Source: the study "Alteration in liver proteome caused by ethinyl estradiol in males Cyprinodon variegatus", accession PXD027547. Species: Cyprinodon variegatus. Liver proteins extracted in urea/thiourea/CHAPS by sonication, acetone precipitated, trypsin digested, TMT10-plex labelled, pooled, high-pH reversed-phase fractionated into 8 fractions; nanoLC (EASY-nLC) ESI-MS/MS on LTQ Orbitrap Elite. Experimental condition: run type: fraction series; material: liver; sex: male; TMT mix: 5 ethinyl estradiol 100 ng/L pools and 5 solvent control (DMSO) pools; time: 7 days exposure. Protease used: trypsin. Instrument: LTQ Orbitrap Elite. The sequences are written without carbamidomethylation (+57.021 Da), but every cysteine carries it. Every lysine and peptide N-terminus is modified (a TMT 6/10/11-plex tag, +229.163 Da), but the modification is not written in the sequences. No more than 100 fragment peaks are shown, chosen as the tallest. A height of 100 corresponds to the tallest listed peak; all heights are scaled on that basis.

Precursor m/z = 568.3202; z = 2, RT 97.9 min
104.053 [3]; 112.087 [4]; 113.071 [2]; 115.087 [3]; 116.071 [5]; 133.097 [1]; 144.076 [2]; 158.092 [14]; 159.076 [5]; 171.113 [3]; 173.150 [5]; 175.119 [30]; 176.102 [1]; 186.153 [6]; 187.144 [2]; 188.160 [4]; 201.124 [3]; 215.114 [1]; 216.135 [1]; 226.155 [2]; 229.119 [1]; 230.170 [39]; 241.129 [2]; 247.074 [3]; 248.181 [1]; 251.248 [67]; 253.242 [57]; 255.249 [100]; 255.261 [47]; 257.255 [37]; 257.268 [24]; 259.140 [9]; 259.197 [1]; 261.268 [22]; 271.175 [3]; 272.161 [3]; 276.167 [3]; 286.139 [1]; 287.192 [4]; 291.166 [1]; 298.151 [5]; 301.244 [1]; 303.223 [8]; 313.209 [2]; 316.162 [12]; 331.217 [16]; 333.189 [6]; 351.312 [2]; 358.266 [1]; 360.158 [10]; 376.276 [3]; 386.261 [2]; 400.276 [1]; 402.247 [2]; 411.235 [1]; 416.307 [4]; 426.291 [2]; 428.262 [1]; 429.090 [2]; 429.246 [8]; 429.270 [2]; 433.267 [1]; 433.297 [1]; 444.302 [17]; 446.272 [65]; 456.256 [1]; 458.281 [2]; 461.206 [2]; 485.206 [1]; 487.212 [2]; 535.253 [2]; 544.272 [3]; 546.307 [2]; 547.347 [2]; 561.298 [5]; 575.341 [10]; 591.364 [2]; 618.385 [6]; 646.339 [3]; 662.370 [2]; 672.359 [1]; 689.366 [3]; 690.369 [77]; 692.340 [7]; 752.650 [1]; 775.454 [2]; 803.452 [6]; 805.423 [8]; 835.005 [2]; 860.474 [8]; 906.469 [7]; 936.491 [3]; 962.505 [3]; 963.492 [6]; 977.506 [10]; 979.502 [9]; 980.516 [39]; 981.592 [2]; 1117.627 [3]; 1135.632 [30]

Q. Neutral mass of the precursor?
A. 1134.626 Da, from (m/z − 1.00728) × 2.

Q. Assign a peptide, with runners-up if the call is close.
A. TLMDIGTR
Est. probability: 0.99
Next best: nothing close

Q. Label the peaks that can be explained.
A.
| m/z | ion |
|---|---|
| 690.369 | b4+ |
| 446.272 | y4+ |
| 230.170 | intact tag |
| 1135.632 | precursor+ |
| 175.119 | y1+ |
| 444.302 | b2+ |
| 331.217 | b1+ |
| 158.092 | y1-NH3+ |
| 316.162 | y3-NH3+ |
| 360.158 | int(LMD) |
| 575.341 | b3+ |
| 259.140 | y2-NH3+ |
| 860.474 | b6+ |
| 303.223 | a1+ |
| 805.423 | y7+ |
| 429.246 | y4-NH3+ |
| 692.340 | y6+ |
| 333.189 | y3+ |
| 803.452 | b5+ |
| 561.298 | y5+ |
| 112.087 | Imm-R-NH3 |
| 416.307 | a2+ |
| 276.167 | y2+ |
| 544.272 | y5-NH3+ |
| 272.161 | int(IGT) |
| 104.053 | Imm-M |
| 775.454 | a5+ |
| 662.370 | a4+ |
| 426.291 | b2-H2O+ |
| 547.347 | a3+ |
| 672.359 | b4-H2O+ |
| 286.139 | int(DIG) |
| 428.262 | y4-H2O+ |